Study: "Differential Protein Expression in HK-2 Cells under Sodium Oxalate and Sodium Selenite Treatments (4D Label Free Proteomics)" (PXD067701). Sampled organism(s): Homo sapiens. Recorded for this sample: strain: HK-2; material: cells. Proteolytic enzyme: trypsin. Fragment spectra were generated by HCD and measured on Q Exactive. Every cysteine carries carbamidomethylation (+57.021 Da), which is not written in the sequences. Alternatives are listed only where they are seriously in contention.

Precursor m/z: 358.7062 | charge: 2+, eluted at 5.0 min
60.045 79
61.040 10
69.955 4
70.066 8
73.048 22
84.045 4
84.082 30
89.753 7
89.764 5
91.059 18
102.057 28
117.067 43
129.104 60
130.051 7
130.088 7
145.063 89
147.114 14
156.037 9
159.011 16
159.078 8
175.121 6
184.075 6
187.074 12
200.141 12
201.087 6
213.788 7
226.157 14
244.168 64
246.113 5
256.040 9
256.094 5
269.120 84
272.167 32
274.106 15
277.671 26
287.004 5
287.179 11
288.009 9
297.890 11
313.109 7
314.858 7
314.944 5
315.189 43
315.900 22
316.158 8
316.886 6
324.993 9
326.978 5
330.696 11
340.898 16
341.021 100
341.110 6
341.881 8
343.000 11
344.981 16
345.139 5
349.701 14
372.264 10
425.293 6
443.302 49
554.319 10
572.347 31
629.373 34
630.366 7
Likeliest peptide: SGEAKPK
Conf.: near certain, 99%
Calculated monoisotopic mass: 715.3865 Da; Error: +15.9 ppm; Bonds covered: 6 of 6; Stretches of unproven order: none
Peak annotations: 145.063 -> b2 | 60.045 -> a1 | 244.168 -> y2 | 129.104 -> y1-H2O | 443.302 -> y4 | 315.189 -> y6++ | 117.067 -> a2 | 629.373 -> y6 | 572.347 -> y5 | 84.082 -> Imm-K-NH3 | 102.057 -> Imm-E | 277.671 -> y5-H2O++ | 274.106 -> b3 | 226.157 -> y2-H2O | 349.701 -> p-H2O++ | 147.114 -> y1 | 200.141 -> internal AK | 187.074 -> internal GE | 372.264 -> y3 | 159.078 -> internal GE-CO | 70.066 -> Imm-P | 130.088 -> y1-NH3 | 425.293 -> y4-H2O | 256.094 -> b3-H2O | 246.113 -> a3 | 84.045 -> Imm-E-H2O